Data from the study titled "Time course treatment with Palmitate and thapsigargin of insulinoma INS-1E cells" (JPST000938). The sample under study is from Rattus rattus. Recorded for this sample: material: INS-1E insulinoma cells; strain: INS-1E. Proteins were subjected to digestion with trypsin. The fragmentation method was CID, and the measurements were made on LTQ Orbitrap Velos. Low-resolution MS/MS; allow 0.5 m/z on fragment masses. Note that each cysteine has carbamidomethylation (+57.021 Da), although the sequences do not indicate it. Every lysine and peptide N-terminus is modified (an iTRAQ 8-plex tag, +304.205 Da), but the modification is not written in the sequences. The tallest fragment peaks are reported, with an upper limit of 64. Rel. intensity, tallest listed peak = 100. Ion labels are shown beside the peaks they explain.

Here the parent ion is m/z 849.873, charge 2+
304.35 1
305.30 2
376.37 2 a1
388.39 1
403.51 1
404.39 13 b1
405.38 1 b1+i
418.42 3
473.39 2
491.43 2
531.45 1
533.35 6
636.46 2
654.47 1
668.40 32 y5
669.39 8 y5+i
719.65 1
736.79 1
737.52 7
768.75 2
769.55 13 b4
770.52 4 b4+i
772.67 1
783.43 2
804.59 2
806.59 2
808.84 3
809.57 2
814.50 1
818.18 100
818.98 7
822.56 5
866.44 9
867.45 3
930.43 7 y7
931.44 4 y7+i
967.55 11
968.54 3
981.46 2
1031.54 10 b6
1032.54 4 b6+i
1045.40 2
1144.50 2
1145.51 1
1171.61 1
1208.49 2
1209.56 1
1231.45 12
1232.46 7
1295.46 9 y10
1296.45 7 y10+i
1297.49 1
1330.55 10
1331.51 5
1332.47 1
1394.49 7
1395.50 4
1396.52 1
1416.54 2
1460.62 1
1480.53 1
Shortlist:
  VSYDM[+15.9949]DGFCER - 99%
Elemental formula: C64[13C]7H107N18[15N]O25S2; Cleavages seen: 3 of 10; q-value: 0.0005; Protein match: Unconventional myosin-Ie (Myo1e, Q63356); Protein positions: 511-521